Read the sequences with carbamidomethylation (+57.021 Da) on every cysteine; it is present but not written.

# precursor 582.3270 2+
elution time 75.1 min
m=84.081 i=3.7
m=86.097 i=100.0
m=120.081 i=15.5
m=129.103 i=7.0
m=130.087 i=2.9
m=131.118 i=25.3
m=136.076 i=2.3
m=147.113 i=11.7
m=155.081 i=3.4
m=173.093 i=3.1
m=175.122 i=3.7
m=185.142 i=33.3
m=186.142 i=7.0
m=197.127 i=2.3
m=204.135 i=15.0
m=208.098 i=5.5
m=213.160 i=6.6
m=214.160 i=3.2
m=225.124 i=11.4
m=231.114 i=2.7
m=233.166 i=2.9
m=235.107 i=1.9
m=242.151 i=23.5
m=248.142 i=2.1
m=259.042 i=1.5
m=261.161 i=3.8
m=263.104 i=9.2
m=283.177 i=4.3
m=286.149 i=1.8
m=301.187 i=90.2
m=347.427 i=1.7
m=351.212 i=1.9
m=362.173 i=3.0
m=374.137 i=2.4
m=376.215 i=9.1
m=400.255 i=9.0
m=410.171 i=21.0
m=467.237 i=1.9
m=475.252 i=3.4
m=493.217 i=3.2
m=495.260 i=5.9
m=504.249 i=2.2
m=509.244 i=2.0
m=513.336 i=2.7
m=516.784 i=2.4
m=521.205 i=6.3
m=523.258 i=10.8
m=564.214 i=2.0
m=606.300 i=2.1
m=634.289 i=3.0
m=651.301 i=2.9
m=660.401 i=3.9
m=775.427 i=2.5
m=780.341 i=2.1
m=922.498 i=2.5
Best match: IQFDFIVPGK
P(correct): 0.99
PTMs: none
Formula: C57H86N12O14
Precursor mass error: +0.7 ppm
Share of listed intensity explained: 74%
Backbone bonds with an ion: 8 of 9
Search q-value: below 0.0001
Protein: Capsular polysaccharide biosynthesis protein Cps4H (cps4H, A0A0H2UNF4)
Protein positions: 32-41
Precursor neutral mass: 1162.639 Da
Residues the ladder does not order: I1-Q2
Fragment annotation: 86.097 [immonium L/I]; 301.187 [y3]; 242.151 [b2]; 410.171 [int(FDF)]; 120.081 [immonium F]; 204.135 [y2]; 147.113 [y1]; 225.124 [b2-NH3]; 523.258 [int(FDFI)]; 263.104 [int(FD)]; 400.255 [y4]; 129.103 [y1-H2O]; 213.160 [int(IV)]; 283.177 [y3-H2O]; 660.401 [y6]; 261.161 [int(FI)]; 84.081 [immonium K-NH3]; 155.081 [int(PG)]; 475.252 [int(DFIV)]; 634.289 [b5-NH3]; 130.087 [y1-NH3]; 233.166 [int(FI-CO)]; 651.301 [b5]; 513.336 [y5]; 922.498 [y8]; 775.427 [y7]; 516.784 [y9-H2O++]; 197.127 [int(VP)]; 504.249 [b4]; 235.107 [int(FD-CO)]

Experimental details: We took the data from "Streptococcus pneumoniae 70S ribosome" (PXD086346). The sample analysed here came from Streptococcus pneumoniae TIGR4. Recorded for this sample: strain: TIGR4; material: purified 70S ribosome; genotype: wild type; extract: in-gel trypsin digest, three gel slices. The enzyme used for digestion was trypsin. MS/MS acquired on Q Exactive HF.